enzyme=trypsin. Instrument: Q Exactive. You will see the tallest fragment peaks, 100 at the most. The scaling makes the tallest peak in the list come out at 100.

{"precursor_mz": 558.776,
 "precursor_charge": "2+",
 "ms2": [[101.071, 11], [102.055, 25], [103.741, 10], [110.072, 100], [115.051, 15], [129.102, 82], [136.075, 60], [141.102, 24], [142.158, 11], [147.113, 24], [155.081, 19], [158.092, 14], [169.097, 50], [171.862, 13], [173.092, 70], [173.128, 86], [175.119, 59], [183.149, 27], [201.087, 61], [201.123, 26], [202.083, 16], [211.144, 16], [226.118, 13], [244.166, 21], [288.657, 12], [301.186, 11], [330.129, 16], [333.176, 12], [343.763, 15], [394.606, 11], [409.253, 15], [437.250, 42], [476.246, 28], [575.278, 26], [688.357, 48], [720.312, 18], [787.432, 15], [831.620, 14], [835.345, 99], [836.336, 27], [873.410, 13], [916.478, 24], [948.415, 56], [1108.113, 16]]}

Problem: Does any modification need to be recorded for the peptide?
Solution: No, nothing to report.

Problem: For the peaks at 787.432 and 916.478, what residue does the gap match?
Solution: The separation is 129.046, consistent with glutamate (E) at residue mass 129.043.

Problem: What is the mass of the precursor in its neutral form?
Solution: 1115.537 Da; that is (m/z − 1.00728) times 2.

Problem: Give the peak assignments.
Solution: y1 +K (147.113), y3 +AD (333.176), y5 +QN (575.278), y6 +L (688.357), y7 +V (787.432), y8 +E (916.478), b2 +AE (201.087), b3 +E (330.129), y1-H2O (129.102), a2 (173.092), imm Q (101.071), imm E (102.055)

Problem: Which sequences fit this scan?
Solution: AEEVLQNADK - 90%

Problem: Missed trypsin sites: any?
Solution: No missed cleavages.

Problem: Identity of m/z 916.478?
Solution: For m/z 916.478, the assignment is y8: the last 8 residues (EVLQNADK), charge 1+.

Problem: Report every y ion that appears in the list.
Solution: y1, y3, y5, y6, y7 and y8.

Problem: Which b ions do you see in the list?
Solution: b2 and b3.